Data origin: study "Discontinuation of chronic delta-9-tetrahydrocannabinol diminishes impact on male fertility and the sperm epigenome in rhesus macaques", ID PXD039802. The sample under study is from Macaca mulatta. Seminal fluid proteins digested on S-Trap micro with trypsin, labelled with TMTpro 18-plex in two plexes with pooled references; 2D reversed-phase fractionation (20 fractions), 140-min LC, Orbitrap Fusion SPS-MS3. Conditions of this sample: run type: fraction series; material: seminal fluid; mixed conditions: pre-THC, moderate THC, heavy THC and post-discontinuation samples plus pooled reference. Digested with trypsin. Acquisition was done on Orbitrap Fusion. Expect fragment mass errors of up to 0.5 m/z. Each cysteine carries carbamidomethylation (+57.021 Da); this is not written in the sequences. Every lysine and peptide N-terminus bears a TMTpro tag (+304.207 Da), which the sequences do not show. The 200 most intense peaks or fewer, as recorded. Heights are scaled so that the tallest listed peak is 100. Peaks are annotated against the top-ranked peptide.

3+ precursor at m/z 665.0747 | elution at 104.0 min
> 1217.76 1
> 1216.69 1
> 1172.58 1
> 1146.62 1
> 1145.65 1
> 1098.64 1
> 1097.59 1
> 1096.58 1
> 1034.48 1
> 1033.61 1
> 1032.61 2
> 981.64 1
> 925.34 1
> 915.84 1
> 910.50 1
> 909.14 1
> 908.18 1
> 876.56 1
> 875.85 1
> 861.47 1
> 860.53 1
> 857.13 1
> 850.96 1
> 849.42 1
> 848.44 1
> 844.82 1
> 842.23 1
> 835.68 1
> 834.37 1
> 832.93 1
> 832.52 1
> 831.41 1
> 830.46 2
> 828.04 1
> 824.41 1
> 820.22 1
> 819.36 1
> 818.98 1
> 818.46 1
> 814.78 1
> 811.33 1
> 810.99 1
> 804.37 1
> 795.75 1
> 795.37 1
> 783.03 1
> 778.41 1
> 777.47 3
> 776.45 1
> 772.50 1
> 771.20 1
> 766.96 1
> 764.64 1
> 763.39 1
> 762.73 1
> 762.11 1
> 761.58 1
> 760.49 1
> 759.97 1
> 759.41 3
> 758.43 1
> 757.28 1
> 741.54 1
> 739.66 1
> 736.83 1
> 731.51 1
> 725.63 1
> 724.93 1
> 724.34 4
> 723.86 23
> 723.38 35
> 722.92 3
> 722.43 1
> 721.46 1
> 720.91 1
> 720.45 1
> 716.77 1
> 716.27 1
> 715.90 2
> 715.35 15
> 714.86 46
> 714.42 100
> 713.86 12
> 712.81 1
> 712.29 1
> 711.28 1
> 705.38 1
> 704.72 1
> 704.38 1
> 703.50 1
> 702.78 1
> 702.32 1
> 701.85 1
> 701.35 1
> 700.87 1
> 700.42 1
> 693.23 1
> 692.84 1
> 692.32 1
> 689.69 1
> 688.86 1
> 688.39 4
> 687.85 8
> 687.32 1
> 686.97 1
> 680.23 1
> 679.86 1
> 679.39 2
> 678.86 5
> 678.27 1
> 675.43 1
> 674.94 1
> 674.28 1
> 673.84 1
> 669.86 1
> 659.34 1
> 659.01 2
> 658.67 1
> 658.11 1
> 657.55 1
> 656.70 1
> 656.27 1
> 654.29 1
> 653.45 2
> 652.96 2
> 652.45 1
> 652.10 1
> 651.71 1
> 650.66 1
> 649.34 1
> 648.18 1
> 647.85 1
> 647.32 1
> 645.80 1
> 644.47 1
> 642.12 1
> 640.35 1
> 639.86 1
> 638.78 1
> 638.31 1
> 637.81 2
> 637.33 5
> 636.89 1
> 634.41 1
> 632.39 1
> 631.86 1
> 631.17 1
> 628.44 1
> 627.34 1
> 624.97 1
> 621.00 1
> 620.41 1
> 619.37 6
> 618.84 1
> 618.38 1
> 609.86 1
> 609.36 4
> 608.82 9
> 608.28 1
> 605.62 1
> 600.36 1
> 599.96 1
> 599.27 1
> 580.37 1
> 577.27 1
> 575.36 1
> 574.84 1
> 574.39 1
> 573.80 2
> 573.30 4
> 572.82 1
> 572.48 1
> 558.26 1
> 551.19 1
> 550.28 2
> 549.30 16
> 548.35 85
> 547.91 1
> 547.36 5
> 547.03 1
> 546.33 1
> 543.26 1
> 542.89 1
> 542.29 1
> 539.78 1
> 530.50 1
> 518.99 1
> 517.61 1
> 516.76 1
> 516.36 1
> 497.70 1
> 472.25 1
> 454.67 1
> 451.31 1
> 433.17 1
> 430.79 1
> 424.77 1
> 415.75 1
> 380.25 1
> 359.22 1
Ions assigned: [(548.35, "y2"), (549.30, "y2 13C"), (573.30, "b8^2"), (608.82, "b9^2"), (619.37, "y3"), (620.41, "y3 13C"), (637.33, "b10^2"), (678.86, "b11-18^2"), (687.85, "b11^2"), (714.42, "b12-18^2"), (723.38, "b12^2"), (759.41, "y5-18"), (777.47, "y5"), (778.41, "y5 13C")]
Match: PVVLFGDLAGTAPK 90%
Modifications: only the fixed ones | Elemental formula: C81[13C]14H155N17[15N]4O24 | Precursor mass error: +5.9 ppm | Backbone bonds with an ion: 5 of 13 | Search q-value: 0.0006